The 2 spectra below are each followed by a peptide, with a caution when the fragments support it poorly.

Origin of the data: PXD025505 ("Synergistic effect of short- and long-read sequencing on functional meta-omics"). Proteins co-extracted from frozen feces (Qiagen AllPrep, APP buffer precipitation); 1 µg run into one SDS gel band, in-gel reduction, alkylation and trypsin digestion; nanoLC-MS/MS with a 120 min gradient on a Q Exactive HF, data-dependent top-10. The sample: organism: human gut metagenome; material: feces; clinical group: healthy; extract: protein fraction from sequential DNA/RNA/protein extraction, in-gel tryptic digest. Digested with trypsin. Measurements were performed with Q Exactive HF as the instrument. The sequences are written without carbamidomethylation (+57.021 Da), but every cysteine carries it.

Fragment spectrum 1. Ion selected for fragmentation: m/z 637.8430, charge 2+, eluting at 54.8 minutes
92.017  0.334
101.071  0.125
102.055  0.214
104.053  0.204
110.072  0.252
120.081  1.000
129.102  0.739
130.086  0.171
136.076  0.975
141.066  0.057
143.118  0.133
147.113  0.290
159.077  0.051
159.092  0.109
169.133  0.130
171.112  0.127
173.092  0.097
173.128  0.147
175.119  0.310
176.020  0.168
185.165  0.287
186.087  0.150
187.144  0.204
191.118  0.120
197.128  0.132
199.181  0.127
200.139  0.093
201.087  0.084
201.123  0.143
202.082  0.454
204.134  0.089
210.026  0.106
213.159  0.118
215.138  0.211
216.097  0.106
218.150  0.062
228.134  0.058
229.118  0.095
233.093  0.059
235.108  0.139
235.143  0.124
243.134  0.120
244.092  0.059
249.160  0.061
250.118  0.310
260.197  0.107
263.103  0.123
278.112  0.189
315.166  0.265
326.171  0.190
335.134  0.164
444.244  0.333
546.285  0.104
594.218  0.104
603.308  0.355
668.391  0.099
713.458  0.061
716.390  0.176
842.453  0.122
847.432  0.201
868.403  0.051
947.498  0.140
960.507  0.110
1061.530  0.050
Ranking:
#1 SNILMLGPTGSGK	uncertain, 50%
#2 SNIIMLGPTGSGK	uncertain, 50%
Assignments (best match):
ion	m/z
imm(M)	104.053
y1-H2O	129.102
y1-NH3	130.086
y1	147.113
b2	202.082
y2	204.134
b3	315.166
y6	546.285
y7	603.308
y8	716.390
y9	847.432
y10	960.507

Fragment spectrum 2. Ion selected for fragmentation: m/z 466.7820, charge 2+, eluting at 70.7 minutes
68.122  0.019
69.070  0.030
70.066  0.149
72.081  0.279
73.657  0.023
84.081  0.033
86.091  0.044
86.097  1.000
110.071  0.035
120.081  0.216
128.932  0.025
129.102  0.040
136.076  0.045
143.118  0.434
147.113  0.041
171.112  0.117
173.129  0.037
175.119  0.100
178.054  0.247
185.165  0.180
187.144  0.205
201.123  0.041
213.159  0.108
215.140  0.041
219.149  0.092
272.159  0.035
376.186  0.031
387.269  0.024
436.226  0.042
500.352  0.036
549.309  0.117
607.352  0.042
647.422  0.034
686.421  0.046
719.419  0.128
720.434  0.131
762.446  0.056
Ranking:
#1 GIDFIIVR	uncertain, 50%
#2 GIDFLIVR	uncertain, 50%
Assignments (best match):
ion	m/z
imm(V)	72.081
imm(L/I)	86.097
imm(F)	120.081
a2	143.118
b2	171.112
y1	175.119
internal IV-CO	185.165
internal IV	213.159
internal IDF	376.186
y3	387.269
y4	500.352
y5	647.422
y6	762.446